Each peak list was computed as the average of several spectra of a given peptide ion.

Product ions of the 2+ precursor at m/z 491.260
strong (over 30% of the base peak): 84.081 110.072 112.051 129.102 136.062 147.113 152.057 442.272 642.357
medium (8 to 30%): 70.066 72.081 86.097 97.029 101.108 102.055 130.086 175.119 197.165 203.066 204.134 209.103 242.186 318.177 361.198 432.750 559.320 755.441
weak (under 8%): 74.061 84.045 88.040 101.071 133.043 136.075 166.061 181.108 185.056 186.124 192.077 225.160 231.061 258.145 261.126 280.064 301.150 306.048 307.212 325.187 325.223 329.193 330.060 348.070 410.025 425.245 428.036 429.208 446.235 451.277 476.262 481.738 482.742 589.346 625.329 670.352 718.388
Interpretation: KIT[Phospho]LQNGK
Estimated confidence: 99%
Chemical formula: C39H73N12O15P; Theoretical neutral mass: 980.5056 Da; Bonds covered: 6 of 7; Stretches of unproven order: K1-I2
Explained peaks:
mz,ion
84.05,imm. Q-NH3
84.08,imm. K-NH3
86.10,imm. L/I
101.07,imm. Q
101.11,a1
129.10,y1-H2O
130.09,y1-NH3
147.11,y1
186.12,y2-H2O
204.13,y2
225.16,b2-NH3
242.19,b2
301.15,y3-NH3
318.18,y3
325.22,b3-H3PO4
429.21,y4-NH3
442.27,prec-H3PO4++
446.24,y4
482.74,prec-NH3++
559.32,y5
642.36,y6-H3PO4
755.44,y7-H3PO4

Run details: The origin of the sample is Escherichia coli. Peptide fragmentation: HCD.